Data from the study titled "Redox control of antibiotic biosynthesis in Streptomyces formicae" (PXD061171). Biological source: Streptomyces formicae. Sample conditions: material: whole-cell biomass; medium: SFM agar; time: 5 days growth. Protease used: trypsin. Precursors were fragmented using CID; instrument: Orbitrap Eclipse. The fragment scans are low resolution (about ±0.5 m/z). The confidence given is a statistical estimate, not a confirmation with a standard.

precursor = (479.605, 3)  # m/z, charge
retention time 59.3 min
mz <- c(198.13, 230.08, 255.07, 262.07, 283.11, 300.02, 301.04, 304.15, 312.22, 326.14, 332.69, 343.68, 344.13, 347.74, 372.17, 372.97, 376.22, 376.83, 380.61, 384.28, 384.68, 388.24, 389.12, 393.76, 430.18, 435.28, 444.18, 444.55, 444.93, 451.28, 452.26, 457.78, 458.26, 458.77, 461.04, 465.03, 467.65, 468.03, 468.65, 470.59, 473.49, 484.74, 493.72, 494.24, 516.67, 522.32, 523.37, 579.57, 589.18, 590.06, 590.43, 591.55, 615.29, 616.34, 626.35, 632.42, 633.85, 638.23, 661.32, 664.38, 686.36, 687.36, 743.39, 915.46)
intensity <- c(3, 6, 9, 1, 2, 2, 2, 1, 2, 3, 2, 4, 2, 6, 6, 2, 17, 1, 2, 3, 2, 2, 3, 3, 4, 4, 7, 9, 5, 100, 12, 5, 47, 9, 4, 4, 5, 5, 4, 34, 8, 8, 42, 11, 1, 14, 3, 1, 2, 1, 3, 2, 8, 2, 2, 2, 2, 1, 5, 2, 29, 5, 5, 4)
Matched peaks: 451.28 [y1+] | 522.32 [y2+] | 347.74 [y4++] | 376.22 [y5++] | 615.29 [b2+] | 686.36 [b3+] | 743.39 [b4+] | 372.17 [b4++] | 915.46 [b6+] | 458.26 [b6++] | 493.72 [b7++] | 473.49 [precursor-H2O+++] | 452.26 [y1+ M+1] | 523.37 [y2+ M+1] | 616.34 [b2+ M+1] | 687.36 [b3+ M+1]
Top hit: [TMTpro]-YFAGDGAK[TMTpro]
Chance of being right: 99%
Other possibilities: none
Mods: a TMTpro tag on the N-terminus and a TMTpro tag on K8; Chemical formula: C54[13C]14H103N11[15N]4O18; Backbone bonds with an ion: 5 of 7; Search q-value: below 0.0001; Order not fixed by the main ion series: Y1-F2, D5-G6